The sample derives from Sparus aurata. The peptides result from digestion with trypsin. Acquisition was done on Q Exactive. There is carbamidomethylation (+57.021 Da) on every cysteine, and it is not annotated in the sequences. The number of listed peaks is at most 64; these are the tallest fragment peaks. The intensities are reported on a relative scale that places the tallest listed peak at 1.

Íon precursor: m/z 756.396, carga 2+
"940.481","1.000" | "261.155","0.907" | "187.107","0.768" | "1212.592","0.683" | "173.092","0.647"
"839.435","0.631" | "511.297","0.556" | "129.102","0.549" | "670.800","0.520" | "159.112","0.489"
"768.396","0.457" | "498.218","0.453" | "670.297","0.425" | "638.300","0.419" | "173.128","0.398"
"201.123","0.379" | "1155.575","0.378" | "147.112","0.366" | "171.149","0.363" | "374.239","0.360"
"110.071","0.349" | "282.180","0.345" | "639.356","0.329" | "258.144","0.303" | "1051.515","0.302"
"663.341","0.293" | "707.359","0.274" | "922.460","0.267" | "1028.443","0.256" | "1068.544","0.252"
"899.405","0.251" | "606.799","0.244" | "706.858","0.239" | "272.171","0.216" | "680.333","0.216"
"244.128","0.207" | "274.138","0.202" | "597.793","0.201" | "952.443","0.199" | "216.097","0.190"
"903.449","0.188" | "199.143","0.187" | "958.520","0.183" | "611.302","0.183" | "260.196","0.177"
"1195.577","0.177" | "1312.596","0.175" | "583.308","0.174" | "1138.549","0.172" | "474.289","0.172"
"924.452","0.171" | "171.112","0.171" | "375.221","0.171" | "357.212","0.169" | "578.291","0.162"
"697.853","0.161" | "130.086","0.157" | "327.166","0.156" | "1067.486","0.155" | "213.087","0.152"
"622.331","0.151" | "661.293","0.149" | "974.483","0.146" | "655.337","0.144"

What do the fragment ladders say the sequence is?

Precursor neutral mass is 1510.777 Da (m/z 756.396, charge state 2+).

y ladder (C-terminus first), start = water + proton (19.018):
y1 147.112: +128.094 = K
y2 261.155: +114.043 = N
y3 374.239: +113.084 = L/I
y4 511.297: +137.058 = H
y5 639.356: +128.059 = Q
y6 768.396: +129.040 = E
y7 839.435: +71.039 = A
y8 940.481: +101.046 = T
y9 1068.544: +128.063 = Q
y10 1155.575: +87.031 = S
y11 1212.592: +57.017 = G
Intact peptide (MH+) less the final y ion: 299.19 = a stretch of undetermined residues

b-ion series, N-terminus onward, starting at 1.007 (a proton):
b2 187.107: +186.100 = a gap consistent with S + V
b4 357.212: +170.105 = a gap consistent with A + V, or G + L/I
b(n) 1138.549: +781.337 = a stretch of undetermined residues
From the end of the b ladder to the whole peptide (MH+, less water): 355.23 = a stretch of undetermined residues

Across the two ladders, b 187.107 to the complement of y 1212.592: 113.09 = L/I

These singly charged ions give only part of the sequence: <186.100>LGSQTAEQHLNK. I and L are not distinguished.

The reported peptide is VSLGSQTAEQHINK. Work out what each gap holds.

- VS: calculated 186.100, observed 186.100
Calculated mass 1510.774 Da; observed 1510.777 Da.

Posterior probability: 99%
Assignments: immonium H = 110.071, y1-H2O = 129.102, y1-NH3 = 130.086, y1 = 147.112, a2 = 159.112, int(LG) = 171.112, int(TA) = 173.092, int(SL-CO) = 173.128, b2 = 187.107, int(SL) = 201.123, int(SQ) = 216.097, y2-NH3 = 244.128, int(SLG) = 258.144, y2 = 261.155, b3-H2O = 282.180, b4 = 357.212, y3 = 374.239, y4 = 511.297, y10++ = 578.291, y11-H2O++ = 597.793, y11++ = 606.799, y5-NH3 = 622.331, y5 = 639.356, b7-H2O = 655.337, y12++ = 663.341, y13-H2O++ = 697.853, y13++ = 706.858, y13++ 13C = 707.359, y6 = 768.396, y7 = 839.435, y8 = 940.481, y9-NH3 = 1051.515, y9 = 1068.544, b11 = 1138.549, y10 = 1155.575, y11 = 1212.592